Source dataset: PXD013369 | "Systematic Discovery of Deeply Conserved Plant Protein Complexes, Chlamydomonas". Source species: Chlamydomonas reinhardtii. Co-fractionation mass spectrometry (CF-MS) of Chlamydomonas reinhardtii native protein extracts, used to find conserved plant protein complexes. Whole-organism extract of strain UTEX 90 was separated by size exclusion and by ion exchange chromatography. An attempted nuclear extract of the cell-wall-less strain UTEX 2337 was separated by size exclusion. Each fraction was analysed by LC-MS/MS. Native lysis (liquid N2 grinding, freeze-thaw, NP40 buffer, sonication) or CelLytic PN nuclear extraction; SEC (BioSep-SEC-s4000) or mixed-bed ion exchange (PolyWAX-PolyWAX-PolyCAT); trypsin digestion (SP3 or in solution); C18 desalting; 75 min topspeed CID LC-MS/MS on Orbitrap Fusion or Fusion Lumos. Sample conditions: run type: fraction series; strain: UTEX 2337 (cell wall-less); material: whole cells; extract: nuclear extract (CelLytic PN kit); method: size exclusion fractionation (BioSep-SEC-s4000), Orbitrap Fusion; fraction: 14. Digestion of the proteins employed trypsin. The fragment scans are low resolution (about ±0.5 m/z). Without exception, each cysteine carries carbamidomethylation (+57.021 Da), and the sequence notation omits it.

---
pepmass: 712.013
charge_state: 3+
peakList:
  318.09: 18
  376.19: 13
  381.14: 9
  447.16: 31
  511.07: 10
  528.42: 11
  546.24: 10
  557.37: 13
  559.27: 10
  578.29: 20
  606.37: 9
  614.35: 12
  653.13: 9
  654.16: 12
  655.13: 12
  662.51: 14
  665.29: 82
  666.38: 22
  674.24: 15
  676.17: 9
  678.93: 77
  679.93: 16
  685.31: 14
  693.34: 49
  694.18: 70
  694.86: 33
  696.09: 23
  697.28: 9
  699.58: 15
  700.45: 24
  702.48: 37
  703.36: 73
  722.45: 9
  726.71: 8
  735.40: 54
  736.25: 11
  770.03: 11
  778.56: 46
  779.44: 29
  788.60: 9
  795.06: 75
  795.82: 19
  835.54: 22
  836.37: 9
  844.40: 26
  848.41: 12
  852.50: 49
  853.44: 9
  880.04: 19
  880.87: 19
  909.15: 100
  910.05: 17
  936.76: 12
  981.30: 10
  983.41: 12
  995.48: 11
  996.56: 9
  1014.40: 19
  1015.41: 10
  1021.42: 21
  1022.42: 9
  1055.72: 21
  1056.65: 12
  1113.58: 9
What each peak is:
y3	376.19
y4	447.16
y5	578.29
y6	665.29
y9	1021.42
y14(2+)	788.60
b4	559.27
b5	674.24
b8	1014.40
b9	1113.58
b9(2+)	557.37
b10(2+)	614.35
b11(2+)	678.93
b12(2+)	735.40
b14(2+)	844.40
b15(2+)	880.04
b13-H2O(2+)	770.03
b14-H2O(2+)	835.54
b13(2+) or y7	778.56
y6+i	666.38
b8+i	1015.41
y9+i	1022.42
Rank 1: KVW[Dioxidation]LDPNEVNEISMANSR
Match confidence: highly likely
Calculated mass: 2133.0161 Da | Explained intensity: 37% | Observed mass: 2133.017 Da